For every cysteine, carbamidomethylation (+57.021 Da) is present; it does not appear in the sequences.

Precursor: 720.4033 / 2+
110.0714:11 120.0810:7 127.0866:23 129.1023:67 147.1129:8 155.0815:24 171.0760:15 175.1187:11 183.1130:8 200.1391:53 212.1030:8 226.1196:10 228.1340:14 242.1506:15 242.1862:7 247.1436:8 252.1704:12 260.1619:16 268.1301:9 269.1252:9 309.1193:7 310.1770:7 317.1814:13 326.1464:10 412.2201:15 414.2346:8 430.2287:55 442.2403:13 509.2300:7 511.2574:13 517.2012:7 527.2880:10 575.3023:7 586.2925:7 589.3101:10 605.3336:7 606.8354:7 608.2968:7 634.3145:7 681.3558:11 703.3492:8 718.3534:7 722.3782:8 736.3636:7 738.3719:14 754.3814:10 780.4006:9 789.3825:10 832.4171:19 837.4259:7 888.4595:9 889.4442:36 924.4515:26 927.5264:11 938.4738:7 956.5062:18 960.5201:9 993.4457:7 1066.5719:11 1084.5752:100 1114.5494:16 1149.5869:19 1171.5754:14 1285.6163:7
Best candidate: NLKPVVAEFHGTK
Assignment confidence: 99%
Calculated monoisotopic mass: 1438.7932 Da
Error: -0.8 ppm
Species: Bos taurus
Ion assignments:
110.0714:11 [imm(H)] 120.0810:7 [imm(F)] 127.0866:23 [unknown] 129.1023:67 [y1-H2O+] 147.1129:8 [y1+] 155.0815:24 [unknown] 171.0760:15 [unknown] 175.1187:11 [unknown] 183.1130:8 [unknown] 200.1391:53 [a2+] 212.1030:8 [unknown] 226.1196:10 [unknown] 228.1340:14 [b2+] 242.1506:15 [unknown] 242.1862:7 [unknown] 247.1436:8 [unknown] 252.1704:12 [unknown] 260.1619:16 [unknown] 268.1301:9 [unknown] 269.1252:9 [unknown] 309.1193:7 [unknown] 310.1770:7 [unknown] 317.1814:13 [unknown] 326.1464:10 [unknown] 412.2201:15 [unknown] 414.2346:8 [unknown] 430.2287:55 [unknown] 442.2403:13 [y4+] 509.2300:7 [unknown] 511.2574:13 [unknown] 517.2012:7 [unknown] 527.2880:10 [unknown] 575.3023:7 [unknown] 586.2925:7 [unknown] 589.3101:10 [y5+] 605.3336:7 [unknown] 606.8354:7 [y11++] 608.2968:7 [unknown] 634.3145:7 [unknown] 681.3558:11 [unknown] 703.3492:8 [unknown] 718.3534:7 [y6+] 722.3782:8 [unknown] 736.3636:7 [unknown] 738.3719:14 [unknown] 754.3814:10 [unknown] 780.4006:9 [unknown] 789.3825:10 [y7+] 832.4171:19 [unknown] 837.4259:7 [unknown] 888.4595:9 [y8+] 889.4442:36 [unknown] 924.4515:26 [unknown] 927.5264:11 [unknown] 938.4738:7 [unknown] 956.5062:18 [unknown] 960.5201:9 [unknown] 993.4457:7 [unknown] 1066.5719:11 [y10-H2O+] 1084.5752:100 [y10+] 1114.5494:16 [unknown] 1149.5869:19 [unknown] 1171.5754:14 [unknown] 1285.6163:7 [unknown]

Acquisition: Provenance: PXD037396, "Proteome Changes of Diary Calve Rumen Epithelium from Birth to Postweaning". Biological source: Bos taurus. Sample conditions: strain: Holstein; material: rumen epithelium. The enzyme used for digestion was trypsin. Peptides were fragmented with HCD and the spectra were recorded on Q Exactive HF.